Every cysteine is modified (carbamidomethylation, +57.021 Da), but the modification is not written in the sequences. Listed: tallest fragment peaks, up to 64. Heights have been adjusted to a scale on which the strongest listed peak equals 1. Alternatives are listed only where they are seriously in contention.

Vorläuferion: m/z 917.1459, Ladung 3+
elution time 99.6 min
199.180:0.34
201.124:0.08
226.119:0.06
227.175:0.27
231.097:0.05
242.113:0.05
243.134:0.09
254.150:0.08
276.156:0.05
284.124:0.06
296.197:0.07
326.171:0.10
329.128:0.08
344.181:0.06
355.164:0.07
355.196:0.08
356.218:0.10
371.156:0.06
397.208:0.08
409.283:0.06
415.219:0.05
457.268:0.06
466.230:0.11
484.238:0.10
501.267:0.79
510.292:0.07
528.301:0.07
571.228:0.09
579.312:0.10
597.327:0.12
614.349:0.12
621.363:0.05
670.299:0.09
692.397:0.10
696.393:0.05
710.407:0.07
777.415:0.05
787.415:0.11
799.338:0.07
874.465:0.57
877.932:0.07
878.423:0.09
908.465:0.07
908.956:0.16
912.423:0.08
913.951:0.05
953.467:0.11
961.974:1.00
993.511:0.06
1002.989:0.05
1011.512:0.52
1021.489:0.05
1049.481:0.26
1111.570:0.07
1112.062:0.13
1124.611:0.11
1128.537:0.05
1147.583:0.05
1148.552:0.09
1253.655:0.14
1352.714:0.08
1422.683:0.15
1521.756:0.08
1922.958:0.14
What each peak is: y2 +EK = 276.16; y4 +PQ = 501.27; y5 +L = 614.35; y6 +Y = 777.42; y7 +P = 874.47; y8 +H = 1011.51; y9 +L = 1124.61; y10 +E = 1253.66; y11 +V = 1352.71; y14²⁺ +CNQ = 877.93; y16 +PA = 1922.96; y16²⁺ = 961.97; y19²⁺ +SIV = 1111.57; b2 +LL = 227.18; b3 +E = 356.22; b4 +T = 457.27; b5 +A = 528.30; y4-NH3 = 484.24; y8-H2O = 993.51; y16-NH3²⁺ = 953.47; y17-NH3²⁺ = 1002.99; b5-H2O = 510.29; b6-H2O = 597.33; b7-H2O = 710.41; a2 = 199.18; int(SI) = 201.12; int(PQ) = 226.12; int(ET) = 231.10; int(LE) = 243.13; int(LET-H2O) = 326.17; int(PAC) = 329.13; int(LET) = 344.18; int(PQE) = 355.16; int(LETA) = 415.22; int(PACNQ) = 571.23; int(PACNQV) = 670.30; y19²⁺ iso1 = 1112.06
Candidates, best first: {"LLETASIVPACNQVELHPYLPQEK": 0.99}
Calculated mass: 2748.4157 Da
Precursor error: +0.1 ppm
Cleavages seen: 15 of 23
Protein: NADP-dependent oxidoreductase domain-containing protein (NEMVEDRAFT_v1g190239, A7SIT3)
Species: Nematostella vectensis
Precursor neutral mass: 2748.416 Da

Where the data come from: The sample derives from Nematostella vectensis. The sample was digested using trypsin. Data were collected with HCD fragmentation on Q Exactive.